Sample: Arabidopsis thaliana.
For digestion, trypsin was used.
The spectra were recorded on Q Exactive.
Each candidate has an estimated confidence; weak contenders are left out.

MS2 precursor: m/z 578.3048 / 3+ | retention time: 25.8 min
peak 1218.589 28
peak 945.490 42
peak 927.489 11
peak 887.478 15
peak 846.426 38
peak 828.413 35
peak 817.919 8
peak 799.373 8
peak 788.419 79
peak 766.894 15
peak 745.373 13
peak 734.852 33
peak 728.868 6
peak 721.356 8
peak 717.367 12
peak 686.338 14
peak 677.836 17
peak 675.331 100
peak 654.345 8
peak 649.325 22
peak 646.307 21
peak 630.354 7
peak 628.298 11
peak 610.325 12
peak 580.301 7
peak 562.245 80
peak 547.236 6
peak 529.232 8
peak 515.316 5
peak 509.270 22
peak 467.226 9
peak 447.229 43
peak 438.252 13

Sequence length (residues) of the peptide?
Length: 17 residues.

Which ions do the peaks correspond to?
447.23 is y5, 515.32 is b5, 562.25 is y6, 630.35 is b6, 675.33 is y7, 717.37 is y14++, 745.37 is b7, 766.89 is y15++, 788.42 is y8, 828.41 is b8-H2O, 846.43 is b8, 887.48 is y9, 927.49 is b9-H2O, 945.49 is b9, 1218.59 is y12

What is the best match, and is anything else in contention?
VTVSKDDTVILDGAGDK
Confidence: confident

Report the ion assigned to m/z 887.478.
The ion observed at m/z 887.478 is y9. It represents the last 9 residues (VILDGAGDK), charge 1+.